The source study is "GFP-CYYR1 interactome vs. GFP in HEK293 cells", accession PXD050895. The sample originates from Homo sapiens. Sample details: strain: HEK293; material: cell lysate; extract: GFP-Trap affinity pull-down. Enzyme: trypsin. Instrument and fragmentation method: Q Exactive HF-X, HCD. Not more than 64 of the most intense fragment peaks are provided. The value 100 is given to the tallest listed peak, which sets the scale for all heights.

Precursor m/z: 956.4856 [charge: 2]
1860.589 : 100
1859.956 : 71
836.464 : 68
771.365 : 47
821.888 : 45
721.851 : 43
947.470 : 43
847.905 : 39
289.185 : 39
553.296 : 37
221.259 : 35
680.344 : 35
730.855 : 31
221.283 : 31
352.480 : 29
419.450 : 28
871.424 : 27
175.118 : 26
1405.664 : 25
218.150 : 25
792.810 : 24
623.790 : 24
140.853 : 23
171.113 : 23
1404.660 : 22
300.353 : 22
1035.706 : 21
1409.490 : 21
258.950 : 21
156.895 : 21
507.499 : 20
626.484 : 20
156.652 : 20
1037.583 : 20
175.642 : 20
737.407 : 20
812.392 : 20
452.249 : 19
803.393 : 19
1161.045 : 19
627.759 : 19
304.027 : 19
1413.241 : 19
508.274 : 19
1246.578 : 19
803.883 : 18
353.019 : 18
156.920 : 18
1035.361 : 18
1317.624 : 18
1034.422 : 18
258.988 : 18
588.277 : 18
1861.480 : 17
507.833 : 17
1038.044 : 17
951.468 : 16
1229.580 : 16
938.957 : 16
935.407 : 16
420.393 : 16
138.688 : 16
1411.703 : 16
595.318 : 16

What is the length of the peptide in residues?
The peptide is 19 residues long.

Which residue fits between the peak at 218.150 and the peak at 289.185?
For a gap of 71.035, the match is alanine (A), with residue mass 71.037.

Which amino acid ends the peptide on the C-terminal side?
Lysine, symbol K.

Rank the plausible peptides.
AVVTHSSGNHGQALTYAAK
Certainty: 0.99

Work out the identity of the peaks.
y15++ at 771.365 | y16++ at 821.888 | b15-H2O++ at 721.851 | prec-H2O++ at 947.470 | b17++ at 847.905 | y3+ at 289.185 | y5+ at 553.296 | b14++ at 680.344 | b15++ at 730.855 | y17++ at 871.424 | y14+ isotope at 1405.664 | y2+ at 218.150 | b13++ at 623.790 | b2+ at 171.113 | y14+ at 1404.660 | y7+ at 737.407 | b16++ at 812.392 | y4+ at 452.249 | b16-H2O++ at 803.393 | b5+ at 508.274 | b13+ at 1246.578 | b16-NH3++ at 803.883 | y13+ at 1317.624 | b12++ at 588.277 | b13-NH3+ at 1229.580 | b6+ at 595.318